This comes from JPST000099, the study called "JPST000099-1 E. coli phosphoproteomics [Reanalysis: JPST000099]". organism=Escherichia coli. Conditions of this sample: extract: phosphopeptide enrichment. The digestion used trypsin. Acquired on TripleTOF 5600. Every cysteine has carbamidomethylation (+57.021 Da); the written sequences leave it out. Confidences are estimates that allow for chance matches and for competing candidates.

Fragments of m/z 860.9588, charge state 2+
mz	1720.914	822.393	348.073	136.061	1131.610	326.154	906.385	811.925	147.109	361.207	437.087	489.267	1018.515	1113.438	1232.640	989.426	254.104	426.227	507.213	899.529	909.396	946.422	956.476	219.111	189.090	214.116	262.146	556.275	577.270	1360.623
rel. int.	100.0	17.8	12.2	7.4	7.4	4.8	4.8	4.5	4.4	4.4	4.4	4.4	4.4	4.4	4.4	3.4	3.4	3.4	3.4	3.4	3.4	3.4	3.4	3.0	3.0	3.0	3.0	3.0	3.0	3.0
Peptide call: DRAFFANPVLTGAVDK, 90%
Mods: none
Molecular formula: C78H121N21O23
Theoretical neutral mass: 1719.8944 Da
Matched intensity: 62%
Bonds covered: 5 of 15
Precursor neutral mass: 1719.903 Da
Stretches of unproven order: D1-N7, P8-V9, G12-A13, V14-K16
Fragment ions:
mz,ion
361.207,y3
489.267,y5
822.393,b7
899.529,y9
1018.515,b9
1131.610,b10
1232.640,b11
1720.914,precursor